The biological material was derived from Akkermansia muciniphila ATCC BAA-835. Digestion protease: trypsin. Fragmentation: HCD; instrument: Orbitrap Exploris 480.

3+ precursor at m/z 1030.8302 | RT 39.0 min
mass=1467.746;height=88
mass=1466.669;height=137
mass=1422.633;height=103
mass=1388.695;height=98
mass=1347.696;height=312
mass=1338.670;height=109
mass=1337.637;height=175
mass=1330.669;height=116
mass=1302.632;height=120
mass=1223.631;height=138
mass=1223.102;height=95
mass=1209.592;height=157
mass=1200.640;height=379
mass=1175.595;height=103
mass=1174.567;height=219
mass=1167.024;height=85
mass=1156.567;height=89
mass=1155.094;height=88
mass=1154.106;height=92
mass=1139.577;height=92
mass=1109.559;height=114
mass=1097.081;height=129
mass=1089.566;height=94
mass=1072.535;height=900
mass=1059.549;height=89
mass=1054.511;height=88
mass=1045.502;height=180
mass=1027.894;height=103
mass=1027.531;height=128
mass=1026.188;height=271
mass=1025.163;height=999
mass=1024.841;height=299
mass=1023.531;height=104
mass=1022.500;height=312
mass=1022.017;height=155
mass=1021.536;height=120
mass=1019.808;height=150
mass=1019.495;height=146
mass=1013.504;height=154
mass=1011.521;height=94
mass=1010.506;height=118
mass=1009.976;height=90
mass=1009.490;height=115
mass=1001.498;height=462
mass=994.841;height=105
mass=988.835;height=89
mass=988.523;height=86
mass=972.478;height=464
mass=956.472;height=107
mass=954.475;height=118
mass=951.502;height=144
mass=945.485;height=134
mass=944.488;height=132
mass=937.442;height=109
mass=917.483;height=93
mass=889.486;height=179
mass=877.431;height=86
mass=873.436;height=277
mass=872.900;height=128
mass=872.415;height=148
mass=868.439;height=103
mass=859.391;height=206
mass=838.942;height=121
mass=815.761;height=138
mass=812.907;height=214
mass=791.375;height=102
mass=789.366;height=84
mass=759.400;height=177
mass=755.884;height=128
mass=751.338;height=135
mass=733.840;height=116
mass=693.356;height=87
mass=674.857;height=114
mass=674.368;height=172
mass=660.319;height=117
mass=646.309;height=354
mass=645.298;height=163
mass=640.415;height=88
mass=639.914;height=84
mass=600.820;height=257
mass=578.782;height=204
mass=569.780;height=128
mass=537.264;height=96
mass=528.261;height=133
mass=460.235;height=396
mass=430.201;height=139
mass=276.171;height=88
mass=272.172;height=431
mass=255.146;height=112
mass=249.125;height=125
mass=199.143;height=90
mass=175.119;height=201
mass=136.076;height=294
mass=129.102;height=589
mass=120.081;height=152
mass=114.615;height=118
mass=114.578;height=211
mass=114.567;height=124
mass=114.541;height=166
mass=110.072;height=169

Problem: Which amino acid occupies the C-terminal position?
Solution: R, arginine.

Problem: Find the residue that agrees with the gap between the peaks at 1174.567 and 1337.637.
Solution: A difference of 163.070 is observed; it matches tyrosine (Y), residue mass 163.063.

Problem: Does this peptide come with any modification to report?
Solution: Nope.

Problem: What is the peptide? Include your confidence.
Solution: QTGRSEEAITTYENYFKAQNLWGMPR - almost certain, 99%

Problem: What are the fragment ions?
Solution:
- 1025.16: precursor-NH3+++
- 1072.54: y9
- 972.48: b9
- 1001.50: y8
- 272.17: y2
- 460.24: y4
- 1200.64: y10
- 646.31: y5
- 1347.70: y11
- 1024.84: precursor-H2O+++
- 136.08: imm Y
- 873.44: y7
- 600.82: y10++
- 1174.57: b11
- 812.91: y13++
- 859.39: b8
- 578.78: b11-H2O++
- 175.12: y1
- 1045.50: b18++
- 759.40: y6
- 1337.64: b12
- 120.08: imm F
- 430.20: b8++
- 1466.67: b13
- 528.26: b10-H2O++
- 755.88: y12++
- 954.48: b9-H2O
- 660.32: b12-H2O++
- 1330.67: y11-NH3
- 733.84: b13++
- 1009.49: y16++
- 255.15: y2-NH3
- 868.44: y14-H2O++
- 537.26: b10++
- 1223.10: b21++
- 1009.98: b17++
- 1156.57: b11-H2O
- 276.17: int FK
- 877.43: y14++

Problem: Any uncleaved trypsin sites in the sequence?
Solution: 2, after R4 and K17.

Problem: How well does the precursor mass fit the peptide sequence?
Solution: We calculate m/z 1030.8294, so the error is +0.7 ppm.

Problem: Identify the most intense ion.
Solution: m/z 1025.163 is precursor-NH3+++: the whole peptide after loss of ammonia.